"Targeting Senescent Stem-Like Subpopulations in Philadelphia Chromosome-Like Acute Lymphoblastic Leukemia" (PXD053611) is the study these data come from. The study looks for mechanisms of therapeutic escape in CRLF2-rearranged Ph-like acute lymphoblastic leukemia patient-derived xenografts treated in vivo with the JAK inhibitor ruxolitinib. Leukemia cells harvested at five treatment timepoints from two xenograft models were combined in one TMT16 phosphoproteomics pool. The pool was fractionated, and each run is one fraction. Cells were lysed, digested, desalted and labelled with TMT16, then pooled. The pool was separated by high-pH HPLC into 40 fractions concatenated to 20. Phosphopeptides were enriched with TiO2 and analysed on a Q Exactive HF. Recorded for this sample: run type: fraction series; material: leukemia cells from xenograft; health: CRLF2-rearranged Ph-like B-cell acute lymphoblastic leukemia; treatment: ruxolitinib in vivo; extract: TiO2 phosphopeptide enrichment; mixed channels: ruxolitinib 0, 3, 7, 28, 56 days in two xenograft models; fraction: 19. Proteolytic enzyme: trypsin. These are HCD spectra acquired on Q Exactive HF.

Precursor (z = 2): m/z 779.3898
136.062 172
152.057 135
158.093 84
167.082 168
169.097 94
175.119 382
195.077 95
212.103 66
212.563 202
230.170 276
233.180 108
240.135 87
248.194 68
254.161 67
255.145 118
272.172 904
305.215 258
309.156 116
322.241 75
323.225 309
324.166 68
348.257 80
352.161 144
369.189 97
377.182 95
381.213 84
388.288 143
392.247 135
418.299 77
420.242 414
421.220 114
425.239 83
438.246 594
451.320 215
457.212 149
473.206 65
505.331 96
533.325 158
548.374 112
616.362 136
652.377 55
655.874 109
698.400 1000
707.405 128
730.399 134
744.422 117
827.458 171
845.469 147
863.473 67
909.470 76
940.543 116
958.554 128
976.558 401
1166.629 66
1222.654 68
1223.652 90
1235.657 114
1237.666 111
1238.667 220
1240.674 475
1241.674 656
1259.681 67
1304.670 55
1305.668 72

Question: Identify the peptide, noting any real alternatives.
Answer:
  [TMTpro]-DLM[Oxidation]QTLPS[Phospho]PR | 99%

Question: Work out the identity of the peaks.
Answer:
| m/z | ion |
|---|---|
| 175.119 | y(1) |
| 272.172 | y(2) |
| 420.242 | b(1) |
| 533.325 | b(2) |
| 909.470 | b(5) |
| 158.093 | y(1)-NH3 |
| 254.161 | y(2)-H2O |
| 255.145 | y(2)-NH3 |
| 438.246 | y(4)-H3PO4 |
| 616.362 | b(3)-CH4SO |
| 744.422 | b(4)-CH4SO |
| 845.469 | b(5)-CH4SO |
| 958.554 | b(6)-CH4SO |
| 392.247 | a(1) |
| 505.331 | a(2) |
| 730.399 | precursor-H3PO4²⁺ |
| 305.215 | cleaved tag |

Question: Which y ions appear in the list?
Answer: y1 and y2.

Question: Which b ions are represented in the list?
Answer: b1, b2 and b5.